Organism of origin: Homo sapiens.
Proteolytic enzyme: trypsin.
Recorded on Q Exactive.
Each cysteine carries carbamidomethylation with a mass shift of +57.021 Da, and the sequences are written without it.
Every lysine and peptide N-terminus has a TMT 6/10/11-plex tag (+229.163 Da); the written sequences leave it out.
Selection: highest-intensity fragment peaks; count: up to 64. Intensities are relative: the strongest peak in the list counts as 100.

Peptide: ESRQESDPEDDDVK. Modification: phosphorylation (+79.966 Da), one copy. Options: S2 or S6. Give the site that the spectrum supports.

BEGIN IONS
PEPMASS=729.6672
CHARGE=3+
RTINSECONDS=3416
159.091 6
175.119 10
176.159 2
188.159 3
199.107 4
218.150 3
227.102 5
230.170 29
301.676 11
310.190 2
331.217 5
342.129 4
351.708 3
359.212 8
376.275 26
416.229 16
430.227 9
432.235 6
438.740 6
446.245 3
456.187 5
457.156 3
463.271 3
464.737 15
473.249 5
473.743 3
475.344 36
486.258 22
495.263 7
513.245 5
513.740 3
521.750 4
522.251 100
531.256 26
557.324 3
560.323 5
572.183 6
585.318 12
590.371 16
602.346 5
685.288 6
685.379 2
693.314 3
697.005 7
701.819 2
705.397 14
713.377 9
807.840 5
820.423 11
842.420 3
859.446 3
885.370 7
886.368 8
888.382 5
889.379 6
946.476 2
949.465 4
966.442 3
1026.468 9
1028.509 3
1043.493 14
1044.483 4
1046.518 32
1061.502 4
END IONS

Result: site S6, ESRQES[+79.9663]DPEDDDVK. ion(s): b3++ at 301.676, b5++ at 430.227 and b3+ at 602.346 | fits: S6 | does not fit: S2.

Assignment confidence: 0.99
Marked peaks:
* 376.275 = y1+
* 475.344 = y2+
* 590.371 = y3+
* 705.397 = y4+
* 820.423 = y5+
* 949.465 = y6+
* 1046.518 = y7+
* 359.212 = b1+
* 446.245 = b2+
* 602.346 = b3+
* 301.676 = b3++
* 859.446 = b5+
* 430.227 = b5++
* 1028.509 = y7-H2O+
* 585.318 = b3-NH3+
* 713.377 = b4-NH3+
* 842.420 = b5-NH3+
* 464.737 = b6-H3PO4++
* 1043.493 = b7-H3PO4+
* 522.251 = b7-H3PO4++
* 807.840 = b12-H3PO4++
* 331.217 = a1+
* 697.005 = p-H3PO4+++
* 199.107 = PE-CO internal
* 227.102 = PE internal
* 342.129 = DPE internal
* 457.156 = DPED internal
* 572.183 = PEDDD internal
* 230.170 = intact tag